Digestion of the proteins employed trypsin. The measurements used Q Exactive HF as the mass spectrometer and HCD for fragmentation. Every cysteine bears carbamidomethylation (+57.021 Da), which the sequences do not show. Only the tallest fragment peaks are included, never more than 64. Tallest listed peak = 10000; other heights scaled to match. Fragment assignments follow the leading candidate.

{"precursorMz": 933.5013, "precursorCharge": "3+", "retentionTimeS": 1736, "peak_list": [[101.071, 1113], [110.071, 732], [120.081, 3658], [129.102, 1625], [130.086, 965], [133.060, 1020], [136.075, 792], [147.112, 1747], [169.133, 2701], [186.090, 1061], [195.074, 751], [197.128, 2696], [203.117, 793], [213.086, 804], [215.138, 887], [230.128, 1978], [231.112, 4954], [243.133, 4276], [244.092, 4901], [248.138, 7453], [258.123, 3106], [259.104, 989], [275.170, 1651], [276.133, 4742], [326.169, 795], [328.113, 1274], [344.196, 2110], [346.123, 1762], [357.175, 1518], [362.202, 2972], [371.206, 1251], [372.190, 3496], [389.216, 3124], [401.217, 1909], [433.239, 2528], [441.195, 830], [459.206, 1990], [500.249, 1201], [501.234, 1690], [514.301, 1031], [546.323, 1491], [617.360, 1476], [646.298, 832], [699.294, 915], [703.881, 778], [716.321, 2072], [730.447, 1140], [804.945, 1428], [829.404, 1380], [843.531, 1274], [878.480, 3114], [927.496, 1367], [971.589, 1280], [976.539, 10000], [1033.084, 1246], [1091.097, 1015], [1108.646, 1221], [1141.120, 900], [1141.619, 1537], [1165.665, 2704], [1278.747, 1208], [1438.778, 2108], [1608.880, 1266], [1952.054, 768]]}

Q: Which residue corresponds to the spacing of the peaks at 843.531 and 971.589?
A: It works out to 128.058, which fits glutamine (Q) (residue mass 128.059).

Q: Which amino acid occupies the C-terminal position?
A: Lysine, symbol K.

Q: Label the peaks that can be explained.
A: 101.071 [a1], 110.071 [imm(H)], 120.081 [imm(F)], 129.102 [y1-H2O], 130.086 [y1-NH3], 147.112 [y1], 169.133 [internal-PV-CO], 197.128 [internal-PV], 215.138 [internal-LE-CO], 243.133 [internal-LE], 248.138 [a2], 258.123 [b2-H2O], 259.104 [b2-NH3], 275.170 [y3], 276.133 [b2], 326.169 [internal-DIP], 328.113 [internal-ETD-H2O], 344.196 [y4-H2O], 346.123 [internal-ETD], 362.202 [y4], 371.206 [b3-H2O], 372.190 [b3-NH3], 389.216 [b3], 401.217 [internal-PVFG], 433.239 [y5], 459.206 [internal-LETD], 500.249 [b4-H2O], 501.234 [b4-NH3], 514.301 [internal-PVFGI], 546.323 [y6], 617.360 [y7], 716.321 [b6-H2O], 730.447 [y8], 804.945 [y16^2+], 829.404 [b7-H2O], 843.531 [y9], 878.480 [y17^2+], 927.496 [precursor-H2O^3+], 971.589 [y10], 976.539 [y19^2+], 1033.084 [y20^2+], 1108.646 [y11], 1141.120 [y22^2+], 1141.619 [y22^2+ isotope], 1165.665 [y12], 1278.747 [y13], 1438.778 [y14], 1608.880 [y16], 1952.054 [y19]

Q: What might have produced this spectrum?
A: QFLETDIPVFGICLGHQLLALASGAK
Chance of being right: 99%

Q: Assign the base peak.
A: m/z 976.539 is labelled y19^2+, which refers to the last 19 residues (PVFGICLGHQLLALASGAK), charge 2+.

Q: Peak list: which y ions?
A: y1, y3, y4, y5, y6, y7, y8, y9, y10, y11, y12, y13, y14, y16, y17, y19, y20 and y22.